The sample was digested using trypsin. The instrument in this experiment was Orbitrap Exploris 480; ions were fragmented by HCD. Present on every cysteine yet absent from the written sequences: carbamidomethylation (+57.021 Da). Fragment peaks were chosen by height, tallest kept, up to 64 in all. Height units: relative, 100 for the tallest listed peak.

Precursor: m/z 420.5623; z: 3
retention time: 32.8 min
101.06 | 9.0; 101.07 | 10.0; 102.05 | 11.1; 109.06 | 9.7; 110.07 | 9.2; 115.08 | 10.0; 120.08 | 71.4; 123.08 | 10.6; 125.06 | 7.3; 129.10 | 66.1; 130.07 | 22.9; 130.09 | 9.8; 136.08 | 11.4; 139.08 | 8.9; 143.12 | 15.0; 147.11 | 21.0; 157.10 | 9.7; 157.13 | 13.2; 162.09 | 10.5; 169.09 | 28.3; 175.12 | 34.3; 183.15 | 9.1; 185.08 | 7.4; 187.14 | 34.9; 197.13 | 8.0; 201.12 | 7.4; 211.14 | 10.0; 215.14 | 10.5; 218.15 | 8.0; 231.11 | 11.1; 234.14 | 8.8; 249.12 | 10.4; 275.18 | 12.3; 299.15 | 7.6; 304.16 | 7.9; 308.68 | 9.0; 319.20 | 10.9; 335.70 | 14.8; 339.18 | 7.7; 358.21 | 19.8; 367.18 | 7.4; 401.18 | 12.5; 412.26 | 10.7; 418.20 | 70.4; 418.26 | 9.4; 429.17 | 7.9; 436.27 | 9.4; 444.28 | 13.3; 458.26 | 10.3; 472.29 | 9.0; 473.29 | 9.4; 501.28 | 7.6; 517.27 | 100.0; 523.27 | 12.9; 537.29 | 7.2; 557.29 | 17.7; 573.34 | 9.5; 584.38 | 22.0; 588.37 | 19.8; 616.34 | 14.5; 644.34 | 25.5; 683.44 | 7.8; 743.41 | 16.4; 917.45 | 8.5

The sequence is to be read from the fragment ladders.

Converting the precursor at m/z 420.5623 (3+) to neutral mass gives 1258.665 Da.

y ions, from the C-terminus, starting at water plus a proton (19.018):
y1 175.12: +156.10 = R
y2 304.16: +129.04 = E
y3 418.20: +114.04 = N
y4 517.27: +99.07 = V
y5 616.34: +99.07 = V
y7 917.45: +301.11 = tentatively D + W, order unknown
From the final y ion to the whole peptide (MH+): 342.22 = an open gap

The b series is read from the N-terminus and starts from a proton (1.007):
b2 215.14: +214.13 = tentatively L/I + T, order unknown
b4 458.26: +243.12 = tentatively D + K, or G + W, or R + S, order unknown
b5 644.34: +186.08 = W
b6 743.41: +99.07 = V

The complement of y 917.45 lies 128.09 from b 215.14: K
The complement of y 917.45 lies 115.03 from b 458.26: D

So far the sequence reads [gap 214.13]KDWVVNER, with masses in place of the unread parts.

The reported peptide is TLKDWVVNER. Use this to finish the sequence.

214.13 = TL (calculated 214.132)
The peptide's calculated mass is 1258.667 Da.

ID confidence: 99%
Fragment assignments:
- 102.05: E immonium
- 175.12: y1
- 187.14: a2
- 197.13: b2-H2O
- 215.14: b2
- 304.16: y2
- 308.68: y5++
- 401.18: y3-NH3
- 418.20: y3
- 458.26: b4
- 517.27: y4
- 523.27: y8++
- 616.34: y5
- 644.34: b5
- 743.41: b6
- 917.45: y7